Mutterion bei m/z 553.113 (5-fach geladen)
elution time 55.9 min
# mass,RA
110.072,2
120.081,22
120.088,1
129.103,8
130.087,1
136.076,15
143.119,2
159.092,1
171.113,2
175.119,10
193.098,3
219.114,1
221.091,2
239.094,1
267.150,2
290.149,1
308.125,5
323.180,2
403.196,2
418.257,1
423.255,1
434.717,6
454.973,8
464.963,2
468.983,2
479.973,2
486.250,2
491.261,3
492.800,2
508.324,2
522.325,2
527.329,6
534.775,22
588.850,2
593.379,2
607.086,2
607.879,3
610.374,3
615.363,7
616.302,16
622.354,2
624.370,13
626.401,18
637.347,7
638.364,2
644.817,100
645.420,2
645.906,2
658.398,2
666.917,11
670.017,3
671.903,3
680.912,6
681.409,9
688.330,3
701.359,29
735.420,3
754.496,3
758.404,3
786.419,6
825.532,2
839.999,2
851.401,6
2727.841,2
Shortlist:
1. VSRLAVKAAFFGLLGYSLYWMGRR [90%]
Mods: none; Chemical formula: C131H201N35O29S; Calculated mass: 2760.5050 Da; Bonds covered: 15 of 23; Protein: TraB domain-containing protein (TRABD, Q9H4I3); Position in protein: 329-352
Fragment matches:
imm F 120.081
y3+++ 130.087
imm Y 136.076
internal AV-CO 143.119
imm W 159.092
internal AV 171.113
y1 175.119
internal GY-CO 193.098
internal AF 219.114
internal GY 221.091
y6+++ 290.149
internal GYS 308.125
y6++ 434.717
y7++ 491.261
b10++ 522.325
b5 527.329
y8++ 534.775
b12-H2O++ 615.363
y9++ 616.302
b12++ 624.370
b6 626.401
y10++ 644.817
y17+++ 670.017
b13-H2O++ 671.903
b13++ 680.912
b13++ iso1 681.409
y5-NH3 688.330
y11++ 701.359
b7 754.496
y13++ 786.419
b8 825.532
y6-NH3 851.401

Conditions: The sample derives from Homo sapiens. Digestion: trypsin. Fragmentation type: HCD.